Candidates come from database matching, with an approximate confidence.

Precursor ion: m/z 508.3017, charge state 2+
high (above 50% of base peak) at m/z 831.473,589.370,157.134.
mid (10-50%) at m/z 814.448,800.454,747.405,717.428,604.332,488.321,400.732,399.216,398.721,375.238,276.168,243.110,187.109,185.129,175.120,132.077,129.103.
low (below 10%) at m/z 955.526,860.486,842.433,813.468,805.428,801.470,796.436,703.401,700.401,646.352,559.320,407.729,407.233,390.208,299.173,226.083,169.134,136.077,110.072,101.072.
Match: ALNQTLVTR
Posterior probability: 99%
Mods: none | Cleavages seen: 7 of 8 | Residues whose order the peaks leave open: A1-L2
Assigned peaks:
imm Q: 101.07
a2: 157.13
y1: 175.12
b2: 185.13
NQ internal: 243.11
y2: 276.17
b3: 299.17
y3: 375.24
y7-H2O++: 407.23
y7-NH3++: 407.73
y4: 488.32
y5: 589.37
y6-NH3: 700.40
y6: 717.43
y7-H2O: 813.47
y7-NH3: 814.45
y7: 831.47

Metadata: Sample source (organism): Acididesulfobacillus acetoxydans. Digestion protease: trypsin. Precursors were fragmented using HCD; instrument: Orbitrap Exploris 480.